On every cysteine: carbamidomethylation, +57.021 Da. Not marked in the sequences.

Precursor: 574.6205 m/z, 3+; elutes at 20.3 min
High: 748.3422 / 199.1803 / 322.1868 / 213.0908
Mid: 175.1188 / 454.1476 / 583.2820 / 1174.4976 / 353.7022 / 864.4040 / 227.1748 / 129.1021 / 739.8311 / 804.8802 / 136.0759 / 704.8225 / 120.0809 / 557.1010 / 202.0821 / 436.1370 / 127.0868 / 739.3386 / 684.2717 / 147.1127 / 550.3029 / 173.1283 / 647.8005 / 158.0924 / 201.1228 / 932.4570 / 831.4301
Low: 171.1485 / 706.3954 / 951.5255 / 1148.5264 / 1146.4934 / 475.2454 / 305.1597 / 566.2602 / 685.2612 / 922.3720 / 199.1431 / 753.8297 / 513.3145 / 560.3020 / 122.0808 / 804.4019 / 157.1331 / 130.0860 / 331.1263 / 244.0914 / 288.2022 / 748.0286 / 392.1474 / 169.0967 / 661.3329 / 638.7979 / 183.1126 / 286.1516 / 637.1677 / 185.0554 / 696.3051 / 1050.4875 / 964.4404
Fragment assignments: y(1) at 175.1188, y(2) at 322.1868, y(4) at 550.3029, y(5) at 706.3954, y(5)++ at 353.7022, y(7)++ at 475.2454, y(9)++ at 583.2820, y(10)++ at 647.8005, y(11)++ at 704.8225, y(12)++ at 748.3422, y(13)++ at 804.8802, b(2) at 227.1748, y(1)-NH3 at 158.0924, y(2)-NH3 at 305.1597, y(6)-NH3 at 804.4019, y(7)-NH3 at 932.4570, y(9)-NH3 at 1148.5264, y(10)-H2O++ at 638.7979, y(11)-NH3++ at 696.3051, y(12)-H2O++ at 739.3386, y(12)-NH3++ at 739.8311, a(2) at 199.1803, internal-IS-CO at 173.1283, internal-IS-H2O at 183.1126, internal-IS at 201.1228, internal-SN at 202.0821, internal-NE at 244.0914, internal-SNE at 331.1263, imm F at 120.0809
Call: LISNESEQDRVEFR
Confidence in the match: very strong, 99%
Close rivals: -
Formula: C72H116N22O27
Theoretical neutral mass: 1720.8380 Da
Precursor error: +1.0 ppm
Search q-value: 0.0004
Source protein: Falcilysin (FLN, Q76NL8)
Measured neutral mass: 1720.840 Da
Order taken from the database: S6-E7, Q8-D9, V11-E12

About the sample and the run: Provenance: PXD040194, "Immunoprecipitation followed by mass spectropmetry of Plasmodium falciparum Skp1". This one is from Plasmodium falciparum 3D7. The proteins had been digested by trypsin. Instrument = Q Exactive HF; fragmentation = HCD.